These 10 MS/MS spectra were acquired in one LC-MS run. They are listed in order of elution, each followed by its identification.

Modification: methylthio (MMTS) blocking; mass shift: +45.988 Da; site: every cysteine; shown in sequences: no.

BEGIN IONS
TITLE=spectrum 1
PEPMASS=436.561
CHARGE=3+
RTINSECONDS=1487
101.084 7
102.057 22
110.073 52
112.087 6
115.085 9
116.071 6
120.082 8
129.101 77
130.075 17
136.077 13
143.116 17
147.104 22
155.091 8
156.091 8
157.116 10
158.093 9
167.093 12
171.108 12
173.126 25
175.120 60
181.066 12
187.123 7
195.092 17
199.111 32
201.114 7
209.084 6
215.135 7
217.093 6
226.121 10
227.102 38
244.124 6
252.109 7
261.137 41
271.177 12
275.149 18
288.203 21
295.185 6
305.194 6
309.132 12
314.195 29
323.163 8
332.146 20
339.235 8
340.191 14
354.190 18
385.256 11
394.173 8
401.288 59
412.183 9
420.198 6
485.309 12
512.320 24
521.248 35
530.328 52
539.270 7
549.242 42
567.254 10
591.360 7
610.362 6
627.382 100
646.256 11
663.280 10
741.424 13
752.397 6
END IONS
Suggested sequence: EDKGHNPEIIR - very high
Interpreted peaks:
110.073 Imm-H
112.087 Imm-R-NH3
158.093 y1-NH3
175.120 y1
227.102 internal-PE
252.109 internal-HN
271.177 y2-NH3
288.203 y2
305.194 y5-H2O²⁺
309.132 internal-GHN
314.195 y5²⁺
332.146 b6-H2O²⁺
401.288 y3
412.183 b4-H2O
512.320 y4-H2O
530.328 y4
549.242 b5-H2O
567.254 b5
610.362 y5-NH3
627.382 y5
663.280 b6-H2O
741.424 y6

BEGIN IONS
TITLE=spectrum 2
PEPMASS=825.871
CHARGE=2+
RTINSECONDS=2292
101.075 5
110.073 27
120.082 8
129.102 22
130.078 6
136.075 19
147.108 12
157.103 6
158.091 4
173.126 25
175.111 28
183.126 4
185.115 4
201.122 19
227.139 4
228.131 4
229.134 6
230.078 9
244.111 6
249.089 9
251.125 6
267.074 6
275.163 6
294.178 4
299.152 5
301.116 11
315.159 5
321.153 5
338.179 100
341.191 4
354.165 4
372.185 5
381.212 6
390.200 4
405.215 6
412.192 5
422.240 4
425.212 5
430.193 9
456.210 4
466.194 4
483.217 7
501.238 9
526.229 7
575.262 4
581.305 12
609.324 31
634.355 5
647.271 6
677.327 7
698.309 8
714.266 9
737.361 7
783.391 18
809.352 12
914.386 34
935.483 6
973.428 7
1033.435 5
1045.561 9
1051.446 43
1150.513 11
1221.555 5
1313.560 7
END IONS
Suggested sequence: SLNDAVHSETSGDYR - very high
Interpreted peaks:
110.073 Imm-H
136.075 Imm-Y
158.091 y1-NH3
173.126 a2
201.122 b2
230.078 internal-ND
301.116 internal-NDA
321.153 y2-NH3
338.179 y2
430.193 b4
483.217 b5-H2O
501.238 b5
526.229 y9²⁺
698.309 y6
737.361 b7
809.352 y7-H2O
914.386 y8
1033.435 y9-H2O
1051.446 y9
1150.513 y10
1221.555 y11
1313.560 b13

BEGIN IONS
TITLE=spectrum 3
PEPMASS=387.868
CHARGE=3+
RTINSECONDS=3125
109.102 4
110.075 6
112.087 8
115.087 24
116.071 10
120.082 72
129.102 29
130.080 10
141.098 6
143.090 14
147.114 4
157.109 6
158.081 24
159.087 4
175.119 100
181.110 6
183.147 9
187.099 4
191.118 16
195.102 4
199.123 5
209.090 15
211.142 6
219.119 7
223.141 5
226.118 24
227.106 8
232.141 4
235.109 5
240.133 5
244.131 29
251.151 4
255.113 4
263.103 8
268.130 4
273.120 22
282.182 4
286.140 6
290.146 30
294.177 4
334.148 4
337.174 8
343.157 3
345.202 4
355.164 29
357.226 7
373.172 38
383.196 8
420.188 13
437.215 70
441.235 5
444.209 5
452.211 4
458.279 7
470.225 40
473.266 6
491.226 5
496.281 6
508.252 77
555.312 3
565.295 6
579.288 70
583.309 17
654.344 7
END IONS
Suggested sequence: DKEPLAAFDR - very high
Interpreted peaks:
112.087 Imm-R-NH3
120.082 Imm-F
157.109 y1-H2O
175.119 y1
211.142 internal-PL
226.118 b2-H2O
227.106 b2-NH3
235.109 internal-FD-CO
244.131 b2
263.103 internal-FD
273.120 y2-NH3
282.182 internal-PLA
290.146 y2
355.164 b3-H2O
373.172 b3
420.188 y3-NH3
437.215 y3
452.211 b4-H2O
470.225 b4
491.226 y4-NH3
508.252 y4
555.312 a5
565.295 b5-H2O
579.288 y5
583.309 b5
654.344 b6

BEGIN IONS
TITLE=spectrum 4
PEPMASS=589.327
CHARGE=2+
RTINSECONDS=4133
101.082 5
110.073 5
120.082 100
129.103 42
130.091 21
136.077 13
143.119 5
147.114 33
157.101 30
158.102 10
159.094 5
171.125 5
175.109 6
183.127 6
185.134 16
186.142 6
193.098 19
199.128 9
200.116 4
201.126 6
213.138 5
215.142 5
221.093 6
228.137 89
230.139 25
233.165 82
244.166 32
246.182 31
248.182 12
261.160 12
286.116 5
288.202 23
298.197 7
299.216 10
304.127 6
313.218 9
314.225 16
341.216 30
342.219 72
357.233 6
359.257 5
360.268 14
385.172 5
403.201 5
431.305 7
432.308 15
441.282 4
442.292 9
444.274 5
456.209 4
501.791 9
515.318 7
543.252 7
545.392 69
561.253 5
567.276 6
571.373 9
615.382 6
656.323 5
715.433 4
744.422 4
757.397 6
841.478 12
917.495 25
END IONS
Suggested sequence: FISDTVASLPK - very high
Interpreted peaks:
120.082 Imm-F
129.103 y1-H2O
147.114 y1
233.165 a2
244.166 y2
261.160 b2
515.318 y5
715.433 y7
917.495 y9

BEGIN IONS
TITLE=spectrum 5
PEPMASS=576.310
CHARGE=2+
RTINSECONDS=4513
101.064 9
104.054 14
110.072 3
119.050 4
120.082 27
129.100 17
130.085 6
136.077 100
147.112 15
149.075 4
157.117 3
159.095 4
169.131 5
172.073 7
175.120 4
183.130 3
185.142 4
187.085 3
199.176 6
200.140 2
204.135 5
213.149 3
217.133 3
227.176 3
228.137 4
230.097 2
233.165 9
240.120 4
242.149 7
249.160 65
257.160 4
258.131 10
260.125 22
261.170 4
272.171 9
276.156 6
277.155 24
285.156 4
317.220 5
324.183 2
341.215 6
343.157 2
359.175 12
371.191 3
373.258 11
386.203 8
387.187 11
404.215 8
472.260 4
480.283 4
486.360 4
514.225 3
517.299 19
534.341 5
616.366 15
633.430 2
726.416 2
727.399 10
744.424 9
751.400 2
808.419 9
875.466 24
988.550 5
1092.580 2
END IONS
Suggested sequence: YLMQVLQEK - very high
Interpreted peaks:
104.054 Imm-M
130.085 y1-NH3
136.077 Imm-Y
147.112 y1
242.149 internal-LQ
249.160 a2
276.156 y2
277.155 b2
359.175 internal-MQV
371.191 internal-LQE
386.203 y3-H2O
387.187 y3-NH3
404.215 y3
472.260 internal-LMQV
517.299 y4
616.366 y5
726.416 y6-H2O
727.399 y6-NH3
744.424 y6
875.466 y7
988.550 y8

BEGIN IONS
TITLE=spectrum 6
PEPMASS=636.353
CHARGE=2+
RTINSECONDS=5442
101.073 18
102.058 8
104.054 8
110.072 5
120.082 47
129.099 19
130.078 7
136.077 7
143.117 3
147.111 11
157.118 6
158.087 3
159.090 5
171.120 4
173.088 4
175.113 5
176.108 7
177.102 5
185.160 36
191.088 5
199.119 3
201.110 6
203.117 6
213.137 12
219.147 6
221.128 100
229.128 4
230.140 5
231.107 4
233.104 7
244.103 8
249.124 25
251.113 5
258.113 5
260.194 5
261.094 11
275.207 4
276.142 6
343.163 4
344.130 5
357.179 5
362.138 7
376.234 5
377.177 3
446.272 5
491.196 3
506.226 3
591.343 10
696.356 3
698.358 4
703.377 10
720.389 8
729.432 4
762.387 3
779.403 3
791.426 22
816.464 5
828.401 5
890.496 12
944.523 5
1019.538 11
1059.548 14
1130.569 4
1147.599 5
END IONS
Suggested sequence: VIDGAIGAEWLK - high
Interpreted peaks:
147.111 y1
159.090 Imm-W
260.194 y2
446.272 y3
703.377 y6
816.464 y7
944.523 y9
1059.548 y10

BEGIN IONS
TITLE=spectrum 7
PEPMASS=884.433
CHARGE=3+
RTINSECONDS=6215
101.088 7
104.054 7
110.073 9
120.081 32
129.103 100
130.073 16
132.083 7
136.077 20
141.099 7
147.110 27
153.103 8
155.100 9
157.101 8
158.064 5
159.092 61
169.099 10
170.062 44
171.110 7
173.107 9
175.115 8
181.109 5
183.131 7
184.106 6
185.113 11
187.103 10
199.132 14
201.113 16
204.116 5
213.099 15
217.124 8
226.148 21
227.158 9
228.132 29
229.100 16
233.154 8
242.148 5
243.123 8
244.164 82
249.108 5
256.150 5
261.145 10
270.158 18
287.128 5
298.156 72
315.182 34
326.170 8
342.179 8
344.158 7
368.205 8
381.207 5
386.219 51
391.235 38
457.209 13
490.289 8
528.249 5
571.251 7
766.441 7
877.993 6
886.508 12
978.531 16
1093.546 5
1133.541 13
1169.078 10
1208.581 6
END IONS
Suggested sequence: WKAPMIDNPDFKDDPDLYVFPK - high
Interpreted peaks:
104.054 Imm-M
120.081 Imm-F
129.103 y1-H2O
136.077 Imm-Y
159.092 Imm-W
169.099 internal-AP
229.100 internal-PM
244.164 y2
298.156 b2-NH3
315.182 b2
326.170 internal-PDL
368.205 b3-H2O
386.219 b3
391.235 y3
457.209 internal-PMID
571.251 internal-PMIDN
766.441 y6
978.531 y8
1093.546 y9
1133.541 y19²⁺
1208.581 y10

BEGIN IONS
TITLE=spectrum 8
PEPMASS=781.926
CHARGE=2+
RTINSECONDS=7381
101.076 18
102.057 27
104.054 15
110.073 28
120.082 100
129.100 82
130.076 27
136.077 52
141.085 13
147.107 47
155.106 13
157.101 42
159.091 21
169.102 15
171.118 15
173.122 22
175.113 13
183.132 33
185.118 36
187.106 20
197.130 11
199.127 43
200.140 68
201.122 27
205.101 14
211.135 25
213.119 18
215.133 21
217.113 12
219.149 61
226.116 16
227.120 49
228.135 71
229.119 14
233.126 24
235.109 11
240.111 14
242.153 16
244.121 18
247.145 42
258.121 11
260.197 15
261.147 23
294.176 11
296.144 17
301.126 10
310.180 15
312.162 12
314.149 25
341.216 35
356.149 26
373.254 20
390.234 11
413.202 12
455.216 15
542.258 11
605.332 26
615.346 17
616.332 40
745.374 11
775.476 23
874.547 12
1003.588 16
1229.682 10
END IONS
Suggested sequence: VFSPEEVSAMILIK - high
Interpreted peaks:
102.057 Imm-E
104.054 Imm-M
120.082 Imm-F
219.149 a2
247.145 b2
260.197 y2
542.258 b5-H2O
615.346 y11²⁺
775.476 y7
874.547 y8
1003.588 y9
1229.682 y11

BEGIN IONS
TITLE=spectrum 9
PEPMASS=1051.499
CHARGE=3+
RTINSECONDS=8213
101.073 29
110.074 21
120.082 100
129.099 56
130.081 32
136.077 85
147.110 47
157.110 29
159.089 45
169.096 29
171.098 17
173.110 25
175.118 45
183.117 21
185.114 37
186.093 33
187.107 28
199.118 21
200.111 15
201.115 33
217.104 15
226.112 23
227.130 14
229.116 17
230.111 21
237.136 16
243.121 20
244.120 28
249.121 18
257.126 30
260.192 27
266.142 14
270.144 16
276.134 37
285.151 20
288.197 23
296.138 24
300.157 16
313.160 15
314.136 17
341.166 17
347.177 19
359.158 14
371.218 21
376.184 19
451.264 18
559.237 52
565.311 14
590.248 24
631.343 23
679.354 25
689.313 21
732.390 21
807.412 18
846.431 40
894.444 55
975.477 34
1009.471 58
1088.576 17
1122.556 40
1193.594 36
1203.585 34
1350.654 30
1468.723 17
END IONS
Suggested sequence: DKDAEPSEFEVSVGQALFDLENTNQELK - high
Interpreted peaks:
120.082 Imm-F
147.110 y1
257.126 internal-GQA
314.136 internal-EPS
359.158 b3
376.184 internal-FEV
559.237 b5
590.248 internal-PSEFE
631.343 y5
689.313 internal-PSEFEV
732.390 y6
846.431 y7
975.477 y8
1203.585 y10
1350.654 y11

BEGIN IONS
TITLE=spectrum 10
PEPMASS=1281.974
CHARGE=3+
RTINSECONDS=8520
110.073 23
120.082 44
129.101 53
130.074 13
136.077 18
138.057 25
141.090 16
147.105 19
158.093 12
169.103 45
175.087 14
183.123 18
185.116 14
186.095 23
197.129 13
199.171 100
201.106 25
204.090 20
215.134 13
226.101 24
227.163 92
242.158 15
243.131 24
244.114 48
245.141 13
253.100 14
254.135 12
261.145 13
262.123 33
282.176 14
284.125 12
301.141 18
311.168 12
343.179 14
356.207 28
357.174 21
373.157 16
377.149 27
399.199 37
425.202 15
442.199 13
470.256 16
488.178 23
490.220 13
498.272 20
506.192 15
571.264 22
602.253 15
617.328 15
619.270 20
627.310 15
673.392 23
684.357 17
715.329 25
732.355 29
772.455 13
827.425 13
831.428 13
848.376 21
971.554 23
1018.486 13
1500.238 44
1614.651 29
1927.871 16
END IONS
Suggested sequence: ILENFDLPSSVAELFIKPEISVDDDTETVEVHDK - high
Interpreted peaks:
110.073 Imm-H
120.082 Imm-F
129.101 y1-H2O
357.174 internal-LEN
399.199 y3
470.256 b4
617.328 b5
627.310 y5
715.329 b6-NH3
732.355 b6
827.425 y7
1500.238 y27²⁺
1927.871 y17

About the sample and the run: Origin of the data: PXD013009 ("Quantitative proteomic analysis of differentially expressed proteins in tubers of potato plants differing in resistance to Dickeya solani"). Species sampled: Solanum tuberosum. The protease used was trypsin. MS instrument: Q Exactive.